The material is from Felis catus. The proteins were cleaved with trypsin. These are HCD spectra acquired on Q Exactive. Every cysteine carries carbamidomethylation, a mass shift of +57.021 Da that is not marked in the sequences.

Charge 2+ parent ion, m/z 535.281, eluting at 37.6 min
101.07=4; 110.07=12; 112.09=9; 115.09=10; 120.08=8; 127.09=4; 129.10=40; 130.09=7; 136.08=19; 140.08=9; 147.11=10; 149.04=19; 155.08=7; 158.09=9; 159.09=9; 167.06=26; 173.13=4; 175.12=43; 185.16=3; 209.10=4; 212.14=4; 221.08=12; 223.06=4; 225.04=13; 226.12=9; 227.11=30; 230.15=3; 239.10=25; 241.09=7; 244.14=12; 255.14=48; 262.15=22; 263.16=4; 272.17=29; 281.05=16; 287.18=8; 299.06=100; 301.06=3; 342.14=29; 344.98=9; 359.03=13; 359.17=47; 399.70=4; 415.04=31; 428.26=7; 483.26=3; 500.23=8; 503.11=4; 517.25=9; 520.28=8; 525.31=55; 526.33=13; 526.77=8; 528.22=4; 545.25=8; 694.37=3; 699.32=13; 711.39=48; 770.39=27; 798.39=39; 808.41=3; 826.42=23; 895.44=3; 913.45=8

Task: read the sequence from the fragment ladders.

At charge 2+, a precursor m/z of 535.281 gives a neutral mass of 1068.547 Da.

Reading the y ions from the C-terminus, with water plus a proton (19.018) as the start:
y1 175.12: +156.10 = R
y2 272.17: +97.05 = P
y(n) 428.26: +156.09 = a gap (could be R, or G + V, in either order)
y(n) 525.31: +97.05 = P
y(n) 711.39: +186.08 = W
y(n) 826.42: +115.03 = D
Last y -> MH+ (whole peptide): 243.13 = a gap (could be D + K, or R + S, in either order)

The b-ion series, read from the N-terminus, with a start of 1.007 (one proton):
b2 244.14: +243.13 = a gap (could be D + K, or R + S, in either order)
b3 359.17: +115.03 = D
b4 545.25: +186.08 = W
b6 699.32: +154.07 = a gap (could be G + P, in either order)
b7 798.39: +99.07 = V
b8 895.44: +97.05 = P
From the final b ion to the full peptide (MH+, water subtracted): 156.10 = R

Joining the ladders at b 699.32 and y 428.26: 57.02 = G

From these steps alone: (243.13 Da)DWPGVPR.

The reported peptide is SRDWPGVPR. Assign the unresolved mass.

The gap of 243.13 is SR, calculated 243.133.
Whole peptide: calculated 1068.546 Da, measured 1068.547.

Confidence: 99%
Marked peaks: 112.09: imm(R-NH3); 127.09: internal PG-CO; 155.08: internal PG; 158.09: y1-NH3; 159.09: imm(W); 175.12: y1; 227.11: b2-NH3; 244.14: b2; 255.14: y2-NH3; 263.16: y5++; 272.17: y2; 342.14: b3-NH3; 359.17: b3; 399.70: b7++; 428.26: y4; 483.26: y8-NH3++; 525.31: y5; 526.77: parent-NH3++; 528.22: b4-NH3; 545.25: b4; 694.37: y6-NH3; 699.32: b6; 711.39: y6; 770.39: a7; 798.39: b7; 808.41: y7-H2O; 826.42: y7; 895.44: b8